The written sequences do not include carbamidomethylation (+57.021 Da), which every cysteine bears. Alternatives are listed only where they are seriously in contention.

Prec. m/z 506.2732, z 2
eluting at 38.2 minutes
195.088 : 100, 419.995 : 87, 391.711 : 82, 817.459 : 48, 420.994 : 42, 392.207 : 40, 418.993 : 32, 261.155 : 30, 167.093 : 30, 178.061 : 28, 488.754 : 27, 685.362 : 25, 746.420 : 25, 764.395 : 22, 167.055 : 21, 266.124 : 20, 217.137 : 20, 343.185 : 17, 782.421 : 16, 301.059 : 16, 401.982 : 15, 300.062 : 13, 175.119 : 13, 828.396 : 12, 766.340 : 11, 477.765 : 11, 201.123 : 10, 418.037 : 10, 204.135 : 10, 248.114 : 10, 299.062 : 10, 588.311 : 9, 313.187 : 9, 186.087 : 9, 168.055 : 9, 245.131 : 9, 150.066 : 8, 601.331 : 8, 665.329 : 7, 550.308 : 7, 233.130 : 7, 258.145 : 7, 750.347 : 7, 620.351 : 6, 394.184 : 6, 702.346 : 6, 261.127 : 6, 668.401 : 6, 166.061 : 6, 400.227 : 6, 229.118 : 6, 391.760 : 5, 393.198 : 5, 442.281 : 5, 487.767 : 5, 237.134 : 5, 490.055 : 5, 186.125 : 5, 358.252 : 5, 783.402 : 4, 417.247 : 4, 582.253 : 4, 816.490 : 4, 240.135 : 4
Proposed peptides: {"GHAGAIIMGGK": "confident"}
PTMs: none
Elemental formula: C43H74N14O12S
Mass error: -1.3 ppm
Bond coverage: 7 of 10
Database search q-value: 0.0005
Protein: Succinate--CoA ligase [ADP-forming] subunit alpha (sucD, O67547)
Taxon: Aquifex aeolicus
Observed mass: 1010.532 Da
Peaks accounted for:
a2: 167.093
y2-H2O: 186.125
b2: 195.088
y2: 204.135
b6-H2O++: 245.131
b3-H2O: 248.114
y3: 261.155
b3: 266.124
int AGAI: 313.187
b5: 394.184
y10++: 477.765
y6-NH3: 601.331
b7: 620.351
y8: 746.420
y9: 817.459

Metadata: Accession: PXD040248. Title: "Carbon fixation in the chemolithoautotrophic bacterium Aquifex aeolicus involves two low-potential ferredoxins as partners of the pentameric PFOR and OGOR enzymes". Derived from Aquifex aeolicus. Sample conditions: strain: VF5; material: cells; medium: SME mineral medium with thiosulfate under H2/CO2; time: late exponential phase; extract: total protein extract (5% SDS), S-Trap digestion. Protease for the digest: trypsin. MS/MS on Q Exactive, fragmentation by HCD.